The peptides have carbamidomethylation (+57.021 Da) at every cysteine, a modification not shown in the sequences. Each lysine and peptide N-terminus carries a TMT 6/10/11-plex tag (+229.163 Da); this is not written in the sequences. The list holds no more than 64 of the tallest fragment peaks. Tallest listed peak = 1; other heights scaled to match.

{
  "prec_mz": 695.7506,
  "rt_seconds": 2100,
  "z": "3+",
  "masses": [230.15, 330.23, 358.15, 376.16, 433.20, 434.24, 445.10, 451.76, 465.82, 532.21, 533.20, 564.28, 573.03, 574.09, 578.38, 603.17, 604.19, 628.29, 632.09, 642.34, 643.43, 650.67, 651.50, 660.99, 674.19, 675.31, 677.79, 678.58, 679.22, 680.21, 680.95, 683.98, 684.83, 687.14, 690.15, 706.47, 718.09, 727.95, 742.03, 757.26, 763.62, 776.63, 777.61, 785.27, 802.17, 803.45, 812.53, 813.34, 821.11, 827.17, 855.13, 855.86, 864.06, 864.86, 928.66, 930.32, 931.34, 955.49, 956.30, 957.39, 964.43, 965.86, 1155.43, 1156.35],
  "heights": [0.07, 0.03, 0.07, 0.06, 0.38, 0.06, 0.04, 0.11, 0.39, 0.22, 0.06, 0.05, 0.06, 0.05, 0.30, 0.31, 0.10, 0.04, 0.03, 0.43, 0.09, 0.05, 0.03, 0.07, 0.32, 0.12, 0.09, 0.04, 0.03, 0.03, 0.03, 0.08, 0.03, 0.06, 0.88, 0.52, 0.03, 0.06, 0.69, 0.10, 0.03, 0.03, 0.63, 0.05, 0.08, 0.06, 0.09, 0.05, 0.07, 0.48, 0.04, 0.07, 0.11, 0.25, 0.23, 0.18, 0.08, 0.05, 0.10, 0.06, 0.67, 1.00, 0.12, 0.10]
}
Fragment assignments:
b9++: 742.03
b10++: 777.61
b8++: 706.47
b11++: 827.17
b7++: 642.34
y7++ or b4++: 465.82
y2: 433.20
y5: 674.19
y4: 603.17
b6++ or y9++: 578.38
y12++: 864.86
y3: 532.21
y7 or b4: 930.32
y5 isotope: 675.31
y9 or b6: 1155.43
y4 isotope: 604.19
y10++: 757.26
y6: 802.17
y3 isotope: 533.20
y1: 376.16
b3: 573.03
y2 isotope: 434.24
y6-NH3: 785.27
b2: 445.10
Top candidate: QSQKPQQQAAVGK
Est. probability: 99%
Lower-ranked matches: none
Modified residues: only the fixed ones | Matched intensity: 55% | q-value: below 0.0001 | Order not fixed by the main ion series: K4-Q7

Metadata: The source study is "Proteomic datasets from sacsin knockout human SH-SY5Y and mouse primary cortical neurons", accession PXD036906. Sampled organism(s): Mus musculus. Digested with trypsin. Method used for fragmentation: CID. Low-resolution MS/MS; allow 0.5 m/z on fragment masses.